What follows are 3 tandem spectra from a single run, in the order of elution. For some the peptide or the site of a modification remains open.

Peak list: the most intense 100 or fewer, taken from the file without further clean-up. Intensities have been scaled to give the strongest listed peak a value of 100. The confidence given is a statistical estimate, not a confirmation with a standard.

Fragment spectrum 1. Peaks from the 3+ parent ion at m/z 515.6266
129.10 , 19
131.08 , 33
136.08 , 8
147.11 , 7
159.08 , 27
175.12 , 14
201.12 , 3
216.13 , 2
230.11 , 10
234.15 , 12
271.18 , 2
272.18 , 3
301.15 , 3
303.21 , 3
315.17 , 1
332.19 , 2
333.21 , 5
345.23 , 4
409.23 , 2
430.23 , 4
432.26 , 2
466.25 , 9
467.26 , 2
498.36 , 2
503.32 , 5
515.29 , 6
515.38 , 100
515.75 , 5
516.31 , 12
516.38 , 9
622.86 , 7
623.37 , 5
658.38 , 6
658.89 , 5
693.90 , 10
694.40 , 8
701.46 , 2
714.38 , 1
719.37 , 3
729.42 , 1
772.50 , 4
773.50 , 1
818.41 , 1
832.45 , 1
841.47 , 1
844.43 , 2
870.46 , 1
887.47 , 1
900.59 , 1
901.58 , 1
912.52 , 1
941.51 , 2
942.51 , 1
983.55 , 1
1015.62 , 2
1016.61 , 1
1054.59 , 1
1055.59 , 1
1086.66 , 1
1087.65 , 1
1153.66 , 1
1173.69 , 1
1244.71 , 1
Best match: SAAAASADKAVVGIVSK
Estimated probability: 75%
Fragment assignments:
129.10 → y1-H2O
131.08 → a2
147.11 → y1
159.08 → b2
216.13 → y2-H2O
230.11 → b3
234.15 → y2
301.15 → b4
315.17 → internal ADK
333.21 → y3
503.32 → y5
622.86 → y13^2
623.37 → y13^2 isotope
658.38 → y14^2
658.89 → y14^2 isotope
693.90 → y15^2
694.40 → y15^2 isotope
701.46 → y7
729.42 → y16^2
772.50 → y8
773.50 → y8 isotope
844.43 → b10
900.59 → y9
1015.62 → y10
1086.66 → y11
1173.69 → y12
1244.71 → y13

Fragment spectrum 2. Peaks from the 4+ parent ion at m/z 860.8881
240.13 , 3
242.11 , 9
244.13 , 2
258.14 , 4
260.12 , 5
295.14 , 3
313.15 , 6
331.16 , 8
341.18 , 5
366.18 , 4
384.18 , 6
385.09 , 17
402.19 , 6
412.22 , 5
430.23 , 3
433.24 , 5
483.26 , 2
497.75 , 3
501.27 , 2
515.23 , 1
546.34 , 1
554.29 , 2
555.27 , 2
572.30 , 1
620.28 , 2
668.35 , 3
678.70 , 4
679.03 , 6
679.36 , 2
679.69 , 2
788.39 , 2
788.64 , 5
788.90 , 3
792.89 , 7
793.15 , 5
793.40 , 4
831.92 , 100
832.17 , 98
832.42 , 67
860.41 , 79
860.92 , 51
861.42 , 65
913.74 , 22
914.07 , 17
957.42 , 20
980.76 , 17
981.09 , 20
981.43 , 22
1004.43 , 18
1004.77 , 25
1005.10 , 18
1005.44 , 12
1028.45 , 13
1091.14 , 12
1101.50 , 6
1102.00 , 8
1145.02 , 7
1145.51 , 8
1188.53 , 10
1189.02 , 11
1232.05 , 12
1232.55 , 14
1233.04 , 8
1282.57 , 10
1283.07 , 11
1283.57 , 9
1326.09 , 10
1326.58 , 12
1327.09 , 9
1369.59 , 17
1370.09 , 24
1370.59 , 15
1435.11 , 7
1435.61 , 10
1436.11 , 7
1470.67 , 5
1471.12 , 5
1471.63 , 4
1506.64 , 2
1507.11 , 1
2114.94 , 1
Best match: unknown

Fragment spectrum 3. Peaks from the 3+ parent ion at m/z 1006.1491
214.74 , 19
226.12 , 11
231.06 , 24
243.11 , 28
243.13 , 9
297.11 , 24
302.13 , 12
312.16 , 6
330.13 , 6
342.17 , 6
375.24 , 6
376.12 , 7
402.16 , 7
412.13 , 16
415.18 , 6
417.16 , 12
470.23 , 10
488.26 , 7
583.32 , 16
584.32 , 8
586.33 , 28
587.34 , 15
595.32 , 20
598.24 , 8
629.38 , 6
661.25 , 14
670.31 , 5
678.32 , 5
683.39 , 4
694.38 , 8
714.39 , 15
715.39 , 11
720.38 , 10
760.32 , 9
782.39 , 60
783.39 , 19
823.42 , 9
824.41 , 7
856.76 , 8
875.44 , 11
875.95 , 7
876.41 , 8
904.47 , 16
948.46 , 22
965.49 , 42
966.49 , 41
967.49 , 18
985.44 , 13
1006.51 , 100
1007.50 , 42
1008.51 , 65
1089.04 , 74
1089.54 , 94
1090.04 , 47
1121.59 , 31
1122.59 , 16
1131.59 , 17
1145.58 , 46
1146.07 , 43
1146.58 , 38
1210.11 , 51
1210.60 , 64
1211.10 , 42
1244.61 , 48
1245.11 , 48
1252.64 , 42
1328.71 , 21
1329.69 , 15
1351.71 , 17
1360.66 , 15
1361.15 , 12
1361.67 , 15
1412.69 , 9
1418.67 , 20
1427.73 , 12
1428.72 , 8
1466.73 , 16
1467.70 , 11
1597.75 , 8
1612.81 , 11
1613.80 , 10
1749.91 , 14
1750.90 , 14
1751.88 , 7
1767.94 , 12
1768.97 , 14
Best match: none found

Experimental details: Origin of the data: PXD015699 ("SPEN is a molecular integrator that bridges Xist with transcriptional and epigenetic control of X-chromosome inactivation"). The sample is from Mus musculus. Protease used: trypsin. Recorded with HCD fragmentation (instrument: Q Exactive HF-X).